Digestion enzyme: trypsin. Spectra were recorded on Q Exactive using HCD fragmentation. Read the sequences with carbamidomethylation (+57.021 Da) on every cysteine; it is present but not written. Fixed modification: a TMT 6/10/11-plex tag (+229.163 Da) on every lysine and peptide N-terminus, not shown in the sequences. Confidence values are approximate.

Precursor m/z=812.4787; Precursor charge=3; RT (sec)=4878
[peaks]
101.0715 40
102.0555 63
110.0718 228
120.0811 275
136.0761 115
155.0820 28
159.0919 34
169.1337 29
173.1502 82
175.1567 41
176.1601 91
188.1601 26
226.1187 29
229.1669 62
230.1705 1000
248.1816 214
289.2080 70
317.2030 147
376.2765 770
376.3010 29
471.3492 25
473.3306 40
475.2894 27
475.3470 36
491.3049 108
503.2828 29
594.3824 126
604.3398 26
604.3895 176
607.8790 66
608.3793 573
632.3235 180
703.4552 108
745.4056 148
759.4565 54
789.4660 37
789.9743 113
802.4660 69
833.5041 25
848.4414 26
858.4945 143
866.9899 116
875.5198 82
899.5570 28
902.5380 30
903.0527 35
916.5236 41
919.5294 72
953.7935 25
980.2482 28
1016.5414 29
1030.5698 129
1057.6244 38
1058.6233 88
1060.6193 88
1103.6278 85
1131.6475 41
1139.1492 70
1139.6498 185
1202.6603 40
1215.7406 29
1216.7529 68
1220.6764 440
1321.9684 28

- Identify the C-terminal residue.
  K (lysine).

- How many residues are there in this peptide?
  A total of 15 residues.

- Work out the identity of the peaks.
  376.28 is y1; 491.30 is y2; 604.39 is y3; 703.46 is y4; 919.53 is y6; 1220.68 is y9; 789.47 is y10++; 317.20 is b1; 503.28 is b2; 632.32 is b3; 745.41 is b4; 858.49 is b5; 1215.74 is b6; 608.38 is b6++; 802.47 is b10++; 866.99 is b11++; 916.52 is b12++; 1030.57 is b14++; 1202.66 is y9-H2O; 289.21 is a1; 475.29 is a2; 155.08 is int PG; 471.35 is int LK; 102.06 is immonium E; 120.08 is immonium F; 159.09 is immonium W; 230.17 is cleaved tag

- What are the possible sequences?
  SWELLKPGFSEVLDK
ID confidence: 99%

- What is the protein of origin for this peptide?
  N-acetyl-D-glucosamine kinase (m1ap, A0A669D3Y0), residues 872 to 886.